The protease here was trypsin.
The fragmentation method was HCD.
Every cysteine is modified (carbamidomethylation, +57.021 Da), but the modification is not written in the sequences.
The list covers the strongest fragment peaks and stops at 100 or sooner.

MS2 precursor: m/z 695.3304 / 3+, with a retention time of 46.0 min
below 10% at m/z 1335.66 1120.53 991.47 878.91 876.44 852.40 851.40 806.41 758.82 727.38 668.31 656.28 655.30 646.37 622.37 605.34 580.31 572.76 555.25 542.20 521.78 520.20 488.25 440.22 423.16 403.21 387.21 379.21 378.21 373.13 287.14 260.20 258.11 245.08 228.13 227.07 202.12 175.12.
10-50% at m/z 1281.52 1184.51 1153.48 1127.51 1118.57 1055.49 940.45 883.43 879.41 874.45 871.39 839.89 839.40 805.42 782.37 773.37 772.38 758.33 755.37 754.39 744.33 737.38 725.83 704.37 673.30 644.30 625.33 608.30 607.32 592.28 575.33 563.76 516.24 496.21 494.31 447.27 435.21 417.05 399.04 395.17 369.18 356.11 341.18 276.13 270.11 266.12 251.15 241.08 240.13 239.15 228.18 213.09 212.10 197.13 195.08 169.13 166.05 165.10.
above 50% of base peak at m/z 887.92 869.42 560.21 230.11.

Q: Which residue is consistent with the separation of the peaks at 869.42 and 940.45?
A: The gap amounts to 71.03; the matching residue is alanine (A) at residue mass 71.04.

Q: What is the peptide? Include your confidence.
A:
1) QKPDGVFQEDAPVIHQEM[Oxidation]: 85%
2) QKPDGVFQEDAPVIH[Oxidation]QEM: 15%
These differ only in where the modification sits.

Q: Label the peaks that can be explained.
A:
mz,ion
166.05,y1
239.15,b2-H2O
240.13,b2-NH3
270.11,internal PDG
341.18,internal KPD
369.18,internal PDGV
373.13,internal QED
379.21,internal IHQ
395.17,internal HQE
403.21,y7-CH4SO++
423.16,y3
435.21,y7++
447.27,internal PVIH
496.21,y4-CH4SO
516.24,internal PDGVF
520.20,internal FQED
542.20,y4-H2O
560.21,y4
563.76,b10-H2O++
572.76,b10++
575.33,internal PVIHQ
607.32,b6-H2O
608.30,b6-NH3
625.33,b6
644.30,internal PDGVFQ
655.30,y5-H2O
656.28,y5-NH3
673.30,y5
704.37,internal PVIHQE
754.39,b7-H2O
755.37,b7-NH3
772.38,y6
805.42,y7-CH4SO
851.40,y7-H2O
852.40,y7-NH3
869.42,y7
883.43,b8-NH3
940.45,y8
1055.49,y9
1120.53,y10-CH4SO
1127.51,b10-NH3
1184.51,y10